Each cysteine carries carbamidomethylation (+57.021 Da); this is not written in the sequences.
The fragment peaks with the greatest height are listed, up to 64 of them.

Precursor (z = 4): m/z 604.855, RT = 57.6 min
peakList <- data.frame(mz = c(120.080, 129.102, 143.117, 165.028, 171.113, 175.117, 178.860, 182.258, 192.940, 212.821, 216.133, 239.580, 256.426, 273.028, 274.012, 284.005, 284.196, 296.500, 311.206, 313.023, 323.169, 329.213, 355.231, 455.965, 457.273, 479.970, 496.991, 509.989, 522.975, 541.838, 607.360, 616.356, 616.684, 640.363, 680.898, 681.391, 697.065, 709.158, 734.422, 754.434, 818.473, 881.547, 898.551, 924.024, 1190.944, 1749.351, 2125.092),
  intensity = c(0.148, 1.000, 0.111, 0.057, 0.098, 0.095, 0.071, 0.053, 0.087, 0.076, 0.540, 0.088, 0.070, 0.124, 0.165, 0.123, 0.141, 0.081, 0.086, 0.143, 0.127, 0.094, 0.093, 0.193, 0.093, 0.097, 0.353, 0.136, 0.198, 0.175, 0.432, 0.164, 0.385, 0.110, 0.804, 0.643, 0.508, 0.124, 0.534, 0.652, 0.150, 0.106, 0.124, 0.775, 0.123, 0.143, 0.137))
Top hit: SKLGLAPNKFFMAIPFIRPLR - very high
PTMs: none
Elemental formula: C116H186N30O24S
Calculated mass: 2415.3977 Da
Cleavages seen: 10 of 20
From protein: m7GpppN-mRNA hydrolase (DCP2, Q8IU60)
Species: Homo sapiens
Order not shown by the fragments: S1-K2, G4-A6, P7-N8, A13-I14, P15-L20
Matched peaks: 120.080 = immonium F, 143.117 = internal LG-CO, 171.113 = internal LG, 175.117 = y(1), 216.133 = b(2), 284.196 = internal LGL, 311.206 = b(3)-H2O, 329.213 = b(3), 355.231 = internal LGLA, 541.838 = y(9)²⁺, 607.360 = y(10)²⁺, 616.356 = y(15)³⁺, 680.898 = y(11)²⁺, 734.422 = y(19)³⁺, 754.434 = y(12)²⁺, 818.473 = y(13)²⁺, 881.547 = y(7)-NH3, 898.551 = y(7), 924.024 = y(15)²⁺

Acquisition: The specimen is from Homo sapiens. Proteins were cut into peptides with trypsin. Acquired with HCD fragmentation.